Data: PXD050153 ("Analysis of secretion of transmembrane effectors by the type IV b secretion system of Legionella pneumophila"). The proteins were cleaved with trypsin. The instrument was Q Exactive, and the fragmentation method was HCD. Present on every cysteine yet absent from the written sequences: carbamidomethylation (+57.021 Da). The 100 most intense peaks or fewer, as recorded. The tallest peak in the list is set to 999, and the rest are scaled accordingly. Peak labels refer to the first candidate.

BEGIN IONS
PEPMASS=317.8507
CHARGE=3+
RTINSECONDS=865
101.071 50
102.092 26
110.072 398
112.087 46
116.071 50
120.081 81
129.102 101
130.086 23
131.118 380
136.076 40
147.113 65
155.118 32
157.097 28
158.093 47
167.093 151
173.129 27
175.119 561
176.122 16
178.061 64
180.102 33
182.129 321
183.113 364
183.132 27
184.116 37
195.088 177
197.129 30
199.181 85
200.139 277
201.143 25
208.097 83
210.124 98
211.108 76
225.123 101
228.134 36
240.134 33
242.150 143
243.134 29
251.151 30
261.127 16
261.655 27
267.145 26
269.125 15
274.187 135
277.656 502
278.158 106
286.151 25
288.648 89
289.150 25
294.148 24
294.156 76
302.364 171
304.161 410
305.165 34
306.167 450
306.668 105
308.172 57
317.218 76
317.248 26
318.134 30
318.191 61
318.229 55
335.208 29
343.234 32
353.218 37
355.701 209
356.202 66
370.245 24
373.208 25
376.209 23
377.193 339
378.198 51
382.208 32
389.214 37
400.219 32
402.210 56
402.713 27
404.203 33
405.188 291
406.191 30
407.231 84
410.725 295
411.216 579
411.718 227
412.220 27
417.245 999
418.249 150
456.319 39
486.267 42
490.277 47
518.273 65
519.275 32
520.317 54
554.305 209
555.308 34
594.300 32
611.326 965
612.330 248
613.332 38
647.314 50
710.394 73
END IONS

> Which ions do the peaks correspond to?
175.119 [y1 +R]; 304.161 [y2 +E]; 417.245 [y3 +L]; 554.305 [y4 +H]; 277.656 [y4++]; 611.326 [y5 +G]; 306.167 [y5++]; 710.394 [y6 +V]; 355.701 [y6++]; 242.150 [b2 +LQ]; 389.214 [b7++]; 158.093 [y1-NH3]; 286.151 [y2-H2O]; 400.219 [y3-NH3]; 594.300 [y5-NH3]; 410.725 [y7-H2O++]; 411.216 [y7-NH3++]; 225.123 [b2-NH3]; 518.273 [b5-NH3]; 129.102 [internal-VG-CO]; 157.097 [internal-VG]; 167.093 [internal-GH-CO]; 195.088 [internal-GH]; 200.139 [internal-QV-CO]; 228.134 [internal-QV]; 243.134 [internal-LE]; 251.151 [internal-HL]; 294.156 [internal-VGH]; 308.172 [internal-GHL]; 101.071 [immonium Q]; 110.072 [immonium H]; 112.087 [immonium R-NH3]; 176.122 [y1 isotope]; 201.143 [internal-QV-CO isotope]; 278.158 [y4++ isotope]; 305.165 [y2 isotope]; 306.668 [y5++ isotope]; 356.202 [y6++ isotope]; 411.718 [y7-NH3++ isotope]; 412.220 [y7-NH3++ 2nd isotope]; 418.249 [y3 isotope]; 519.275 [b5-NH3 isotope]; 555.308 [y4 isotope]; 612.330 [y5 isotope]; 613.332 [y5 2nd isotope]

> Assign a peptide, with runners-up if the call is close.
LQVGHLER (confidence 0.99)

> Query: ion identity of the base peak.
The ion y3 gives the peak at m/z 417.245; it corresponds to the last 3 residues (LER), charge 1+.